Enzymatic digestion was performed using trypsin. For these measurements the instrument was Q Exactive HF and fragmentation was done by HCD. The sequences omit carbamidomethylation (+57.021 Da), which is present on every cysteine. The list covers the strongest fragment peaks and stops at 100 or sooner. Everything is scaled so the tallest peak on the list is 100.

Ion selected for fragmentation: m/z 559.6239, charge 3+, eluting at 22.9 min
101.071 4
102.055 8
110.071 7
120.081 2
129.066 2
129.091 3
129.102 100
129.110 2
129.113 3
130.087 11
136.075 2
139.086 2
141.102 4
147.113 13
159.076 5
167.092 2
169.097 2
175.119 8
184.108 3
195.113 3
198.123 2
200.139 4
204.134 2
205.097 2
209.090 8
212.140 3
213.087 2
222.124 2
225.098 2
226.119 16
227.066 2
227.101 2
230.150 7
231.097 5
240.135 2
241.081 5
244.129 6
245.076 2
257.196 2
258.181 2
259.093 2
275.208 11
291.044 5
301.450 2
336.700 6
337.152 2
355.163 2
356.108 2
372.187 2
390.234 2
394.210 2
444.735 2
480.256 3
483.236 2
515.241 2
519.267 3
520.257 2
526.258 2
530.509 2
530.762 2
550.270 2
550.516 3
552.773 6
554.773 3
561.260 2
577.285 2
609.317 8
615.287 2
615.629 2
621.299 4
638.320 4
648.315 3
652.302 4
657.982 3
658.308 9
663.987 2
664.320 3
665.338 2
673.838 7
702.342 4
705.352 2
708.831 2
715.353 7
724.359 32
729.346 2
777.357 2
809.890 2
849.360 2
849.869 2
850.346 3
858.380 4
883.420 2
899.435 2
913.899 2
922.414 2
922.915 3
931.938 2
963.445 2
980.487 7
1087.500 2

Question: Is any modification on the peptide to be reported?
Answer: Yes. To be listed: deamidation on N9.

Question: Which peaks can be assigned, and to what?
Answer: 175.119 = y1, 336.700 = y5²⁺, 394.210 = y6²⁺, 444.735 = y7²⁺, 552.773 = y9²⁺, 609.317 = y10²⁺, 673.838 = y11²⁺, 724.359 = y12²⁺, 230.150 = b2, 638.320 = b11²⁺, 1087.500 = y9-NH3, 715.353 = y12-H2O²⁺, 212.140 = b2-H2O, 102.055 = immonium E, 129.113 = immonium R

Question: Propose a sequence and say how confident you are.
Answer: TKTEISETN(deam)RNINR [85%]; or TKTEISETNRN(deam)INR [10%]

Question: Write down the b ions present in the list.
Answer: b2 and b11.